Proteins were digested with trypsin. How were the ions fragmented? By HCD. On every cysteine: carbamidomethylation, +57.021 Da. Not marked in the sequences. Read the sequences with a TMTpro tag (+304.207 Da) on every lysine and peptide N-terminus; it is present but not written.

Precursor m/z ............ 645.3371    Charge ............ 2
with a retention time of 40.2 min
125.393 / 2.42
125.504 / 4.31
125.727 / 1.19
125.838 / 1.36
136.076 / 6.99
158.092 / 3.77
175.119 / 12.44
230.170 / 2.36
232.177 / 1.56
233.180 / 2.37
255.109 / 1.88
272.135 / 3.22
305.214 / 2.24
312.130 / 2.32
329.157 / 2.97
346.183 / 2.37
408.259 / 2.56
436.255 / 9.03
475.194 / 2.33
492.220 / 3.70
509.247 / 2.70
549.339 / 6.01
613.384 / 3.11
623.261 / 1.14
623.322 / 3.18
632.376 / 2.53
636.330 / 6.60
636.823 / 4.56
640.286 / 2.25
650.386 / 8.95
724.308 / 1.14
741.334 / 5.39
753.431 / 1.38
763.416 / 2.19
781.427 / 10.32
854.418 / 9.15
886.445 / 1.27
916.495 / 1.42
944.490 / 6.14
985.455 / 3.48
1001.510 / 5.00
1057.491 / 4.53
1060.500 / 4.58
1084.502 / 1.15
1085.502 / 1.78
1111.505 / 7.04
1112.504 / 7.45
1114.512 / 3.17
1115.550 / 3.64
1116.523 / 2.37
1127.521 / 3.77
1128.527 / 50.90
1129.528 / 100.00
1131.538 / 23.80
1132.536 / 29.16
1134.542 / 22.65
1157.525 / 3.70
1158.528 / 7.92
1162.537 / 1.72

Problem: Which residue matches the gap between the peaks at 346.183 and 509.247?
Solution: Between the peaks lies a gap of 163.064, matching tyrosine (Y), for which the residue mass is 163.063.

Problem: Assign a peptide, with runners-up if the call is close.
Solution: MITMYGNR (confidence 99%)

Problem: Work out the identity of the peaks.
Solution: 136.076 -> imm(Y), 158.092 -> y1-NH3, 175.119 -> y1, 272.135 -> y2-NH3, 305.214 -> cleaved tag, 312.130 -> y5-NH3²⁺, 329.157 -> y3-NH3, 346.183 -> y3, 408.259 -> a1, 436.255 -> b1, 492.220 -> y4-NH3, 509.247 -> y4, 549.339 -> b2, 623.261 -> y5-NH3, 632.376 -> b3-H2O, 636.330 -> prec-H2O²⁺, 636.823 -> prec-NH3²⁺, 640.286 -> y5, 650.386 -> b3, 724.308 -> y6-NH3, 741.334 -> y6, 753.431 -> a4, 763.416 -> b4-H2O, 781.427 -> b4, 854.418 -> y7, 916.495 -> a5, 944.490 -> b5, 1001.510 -> b6, 1115.550 -> b7

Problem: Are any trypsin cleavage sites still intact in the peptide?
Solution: None were missed.

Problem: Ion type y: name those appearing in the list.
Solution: y1, y3, y4, y5, y6 and y7.